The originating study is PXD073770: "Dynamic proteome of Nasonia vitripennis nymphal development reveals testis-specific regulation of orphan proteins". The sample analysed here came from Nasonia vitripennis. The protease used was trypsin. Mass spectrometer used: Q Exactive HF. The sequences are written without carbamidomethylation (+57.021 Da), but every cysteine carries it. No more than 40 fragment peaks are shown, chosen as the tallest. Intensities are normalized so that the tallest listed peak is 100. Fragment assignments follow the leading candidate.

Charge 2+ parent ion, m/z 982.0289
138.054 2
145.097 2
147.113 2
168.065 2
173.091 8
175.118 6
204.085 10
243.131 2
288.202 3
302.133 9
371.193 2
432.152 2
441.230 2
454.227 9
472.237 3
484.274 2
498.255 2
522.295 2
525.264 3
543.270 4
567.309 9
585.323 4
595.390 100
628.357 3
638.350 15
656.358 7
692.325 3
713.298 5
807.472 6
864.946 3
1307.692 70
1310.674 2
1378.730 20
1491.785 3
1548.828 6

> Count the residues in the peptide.
Length: 19 residues.

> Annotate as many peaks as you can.
ion	m/z
y5	595.390
y12	1307.692
y13	1378.730
b7-H2O	638.350
b3	302.133
b6-H2O	567.309
b5-H2O	454.227
b2	173.091
b7	656.358
y7	807.472
y15	1548.828
y1	175.118
b6	585.323
b5	472.237
y2	288.202
internal EL	243.131
a2	145.097
internal AELG	371.193

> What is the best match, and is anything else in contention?
TAELGLAPSQSTPDPPILR
Certainty: confident, 99%